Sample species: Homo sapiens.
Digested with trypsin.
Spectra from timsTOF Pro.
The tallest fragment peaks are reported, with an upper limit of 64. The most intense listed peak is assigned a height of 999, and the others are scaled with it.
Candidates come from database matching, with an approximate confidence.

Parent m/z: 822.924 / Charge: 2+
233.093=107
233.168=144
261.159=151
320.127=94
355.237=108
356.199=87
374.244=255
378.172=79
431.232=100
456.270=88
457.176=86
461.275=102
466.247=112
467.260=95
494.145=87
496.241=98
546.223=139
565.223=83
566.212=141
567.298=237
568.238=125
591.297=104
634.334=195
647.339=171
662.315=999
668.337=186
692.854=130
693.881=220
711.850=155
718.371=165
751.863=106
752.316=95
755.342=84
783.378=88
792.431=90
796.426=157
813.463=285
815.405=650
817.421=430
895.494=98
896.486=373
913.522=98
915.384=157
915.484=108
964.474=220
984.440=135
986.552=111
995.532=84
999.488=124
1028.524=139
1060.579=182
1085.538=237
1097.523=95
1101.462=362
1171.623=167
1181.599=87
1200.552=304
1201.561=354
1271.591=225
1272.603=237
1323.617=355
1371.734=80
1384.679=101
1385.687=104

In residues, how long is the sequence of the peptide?
15 residues.

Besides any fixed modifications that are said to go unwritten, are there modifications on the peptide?
Modifications to report: none.

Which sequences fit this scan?
- IFLADGNVFTTGFSR - secure, 99%

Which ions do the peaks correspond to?
a2 at 233.168, b2 at 261.159, b3 at 374.244, y4 at 466.247, y5 at 567.298, y6 at 668.337, y13 2+ at 692.854, y7 at 815.405, y9 at 1028.524, y10 at 1085.538, y11 at 1200.552, y11 isotope at 1201.561, y12 at 1271.591, y12 isotope at 1272.603, y13 at 1384.679, y13 isotope at 1385.687

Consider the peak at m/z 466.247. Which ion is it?
m/z 466.247 represents y4, namely the last 4 residues (GFSR), charge 1+.